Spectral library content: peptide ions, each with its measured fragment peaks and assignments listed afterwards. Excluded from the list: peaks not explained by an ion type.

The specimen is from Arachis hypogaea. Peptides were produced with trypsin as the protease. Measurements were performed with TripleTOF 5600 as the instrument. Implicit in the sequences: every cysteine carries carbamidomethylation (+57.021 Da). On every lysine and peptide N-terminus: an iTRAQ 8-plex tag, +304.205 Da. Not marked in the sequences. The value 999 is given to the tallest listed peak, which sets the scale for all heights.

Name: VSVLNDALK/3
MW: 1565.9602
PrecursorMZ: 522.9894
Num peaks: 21
159.112 85 int SV-CO
187.108 39 int SV
228.136 82 int LN
305.212 69 tag ion
376.284 128 a1
404.280 864 b1
451.316 999 y1
463.314 102 a2
473.300 953 b2-H2O
491.311 807 b2
562.385 203 a3
564.399 472 y2
572.369 505 b3-H2O
590.380 764 b3
635.434 138 y3
703.460 278 b4
750.458 68 y4
817.508 54 b5
864.508 48 y5
915.495 39 b6-NH3
932.532 64 b6
Posterior probability: 0.99

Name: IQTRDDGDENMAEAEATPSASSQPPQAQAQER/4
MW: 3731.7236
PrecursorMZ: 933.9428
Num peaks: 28
185.093 81 int PS
201.087 144 int AE
216.100 81 int SQ
256.130 101 int PSA
305.216 132 tag ion
418.302 103 b1
432.229 91 y3
503.265 81 y4
517.291 83 b6^2+
546.348 70 b2
614.277 70 y5-NH3
631.323 81 y5
702.369 232 y6
724.859 243 b10^2+
927.465 101 y8
990.436 161 b15^2+
1007.507 70 y9-NH3
1024.527 999 y9
1029.467 80 y29^3+
1033.556 101 b6
1067.482 103 b17-H2O^2+
1076.474 100 b17^2+
1205.591 109 b8
1334.633 267 b9
1579.742 356 b11
1650.759 207 b12
1779.845 288 b13
1850.834 239 b14
Posterior probability: 0.99

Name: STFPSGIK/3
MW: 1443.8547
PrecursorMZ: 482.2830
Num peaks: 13
224.101 173 int PSG-H2O
242.111 200 int PSG
392.240 501 b1
451.319 999 y1
475.275 643 b2-H2O
493.293 566 b2
564.413 97 y2
612.368 383 a3
621.432 265 y3
622.343 232 b3-H2O
640.353 465 b3
708.446 221 y4
805.506 198 y5
Posterior probability: 0.99